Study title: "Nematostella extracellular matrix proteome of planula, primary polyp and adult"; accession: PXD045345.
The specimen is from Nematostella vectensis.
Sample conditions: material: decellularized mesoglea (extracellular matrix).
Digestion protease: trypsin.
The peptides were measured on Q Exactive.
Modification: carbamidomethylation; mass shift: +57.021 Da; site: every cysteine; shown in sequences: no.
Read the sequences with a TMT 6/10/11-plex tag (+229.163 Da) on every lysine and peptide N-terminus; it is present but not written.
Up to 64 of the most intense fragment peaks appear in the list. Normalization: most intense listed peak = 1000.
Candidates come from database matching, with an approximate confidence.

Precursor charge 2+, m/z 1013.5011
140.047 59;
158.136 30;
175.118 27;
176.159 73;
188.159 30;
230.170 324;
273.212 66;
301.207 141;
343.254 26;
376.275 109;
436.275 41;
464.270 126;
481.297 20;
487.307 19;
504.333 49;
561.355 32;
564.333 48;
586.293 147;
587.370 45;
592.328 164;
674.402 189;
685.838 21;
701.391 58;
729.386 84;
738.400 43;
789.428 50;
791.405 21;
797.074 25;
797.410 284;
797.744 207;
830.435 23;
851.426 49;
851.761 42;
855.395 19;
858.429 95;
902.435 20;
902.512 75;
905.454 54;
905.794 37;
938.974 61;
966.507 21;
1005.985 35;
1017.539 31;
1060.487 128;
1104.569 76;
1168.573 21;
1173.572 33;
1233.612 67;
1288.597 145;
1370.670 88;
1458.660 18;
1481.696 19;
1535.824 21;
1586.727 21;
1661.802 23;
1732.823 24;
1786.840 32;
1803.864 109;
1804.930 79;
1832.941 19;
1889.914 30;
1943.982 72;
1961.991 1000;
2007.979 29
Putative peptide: AYQHESDLDSM[Oxidation]QK
Chance of being right: 99%
PTMs: oxidation on M11 | Chemical formula: C80[13C]8H138N20[15N]2O30S | Error: -0.1 ppm | Explained intensity: 47% | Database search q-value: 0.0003 | Observed mass: 2024.988 Da | Residues whose order the peaks leave open: S6-D7, S10-M11
Peak identities: 230.170 whole tag, 273.212 a(1), 301.207 b(1), 376.275 y(1), 436.275 a(2), 464.270 b(2), 487.307 y(2)-NH3, 504.333 y(2), 564.333 a(3), 587.370 y(3)-CH4SO, 592.328 b(3), 674.402 y(4)-CH4SO, 701.391 a(4), 729.386 b(4), 738.400 y(4), 789.428 y(5)-CH4SO, 830.435 a(5), 858.429 b(5), 902.512 y(6)-CH4SO, 966.507 y(6), 1017.539 y(7)-CH4SO, 1060.487 b(7), 1104.569 y(8)-CH4SO, 1168.573 y(8), 1173.572 b(8), 1233.612 y(9)-CH4SO, 1288.597 b(9), 1370.670 y(10)-CH4SO, 1458.660 b(11)-CH4SO, 1586.727 b(12)-CH4SO, 1661.802 y(12)-CH4SO